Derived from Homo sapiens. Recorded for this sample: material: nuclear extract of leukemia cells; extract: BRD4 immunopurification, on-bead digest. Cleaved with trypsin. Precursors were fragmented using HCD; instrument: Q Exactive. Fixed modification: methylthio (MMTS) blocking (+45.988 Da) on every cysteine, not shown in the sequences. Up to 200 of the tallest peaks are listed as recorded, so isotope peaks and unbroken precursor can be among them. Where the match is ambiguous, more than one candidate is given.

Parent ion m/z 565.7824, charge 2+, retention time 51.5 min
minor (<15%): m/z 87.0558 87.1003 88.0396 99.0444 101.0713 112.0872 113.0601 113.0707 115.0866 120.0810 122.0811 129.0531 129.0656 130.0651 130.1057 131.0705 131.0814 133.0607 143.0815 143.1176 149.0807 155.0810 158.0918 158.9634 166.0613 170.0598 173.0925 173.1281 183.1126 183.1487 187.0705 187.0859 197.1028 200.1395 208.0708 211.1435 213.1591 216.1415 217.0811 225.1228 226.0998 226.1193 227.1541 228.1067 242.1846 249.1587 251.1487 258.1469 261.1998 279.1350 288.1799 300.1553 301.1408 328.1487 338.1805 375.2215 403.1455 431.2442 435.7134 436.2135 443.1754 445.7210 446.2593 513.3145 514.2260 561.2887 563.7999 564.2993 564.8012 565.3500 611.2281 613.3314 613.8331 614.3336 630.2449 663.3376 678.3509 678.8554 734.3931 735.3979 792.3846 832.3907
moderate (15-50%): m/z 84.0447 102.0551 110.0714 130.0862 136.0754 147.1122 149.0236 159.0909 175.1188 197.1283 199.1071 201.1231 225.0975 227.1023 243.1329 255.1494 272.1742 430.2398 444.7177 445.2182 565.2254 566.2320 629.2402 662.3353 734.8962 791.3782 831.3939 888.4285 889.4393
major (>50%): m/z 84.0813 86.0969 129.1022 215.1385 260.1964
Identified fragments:
y_1 +K: 147.1122
y_2 +L: 260.1964
y_3 +D: 375.2215
y_4 +A: 446.2593
y_5 +D: 561.2887
y_6 +T: 662.3353
y_7 +E: 791.3782
y_8 +P: 888.4285
y_8^2: 444.7177
b_2 +EL: 243.1329
y_1-H2O: 129.1022
y_1-NH3: 130.0862
y_2-H2O: 242.1846
y_8-H2O^2: 435.7134
b_2-H2O: 225.1228
a_1: 102.0551
a_2: 215.1385
ADL internal: 300.1553
PET internal: 328.1487
TDAD internal: 403.1455
PETD internal: 443.1754
PETDAD internal: 629.2402
imm(E-H2O): 84.0447
imm(K-NH3): 84.0813
imm(L/I): 86.0969
imm(D): 88.0396
imm(L/I) M+1: 87.1003
y_1-H2O M+1: 130.1057
a_2 M+1: 216.1415
y_2 M+1: 261.1998
y_8-H2O^2 M+1: 436.2135
y_8^2 M+1: 445.2182
y_8^2 M+2: 445.7210
PETDAD internal M+1: 630.2449
y_6 M+1: 663.3376
y_7 M+1: 792.3846
y_8 M+1: 889.4393
First choice: ELPETDADLK
Confidence: 99%
Monoisotopic mass: 1129.5503 Da | Share of listed intensity explained: 52% | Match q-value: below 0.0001 | Observed mass: 1129.550 Da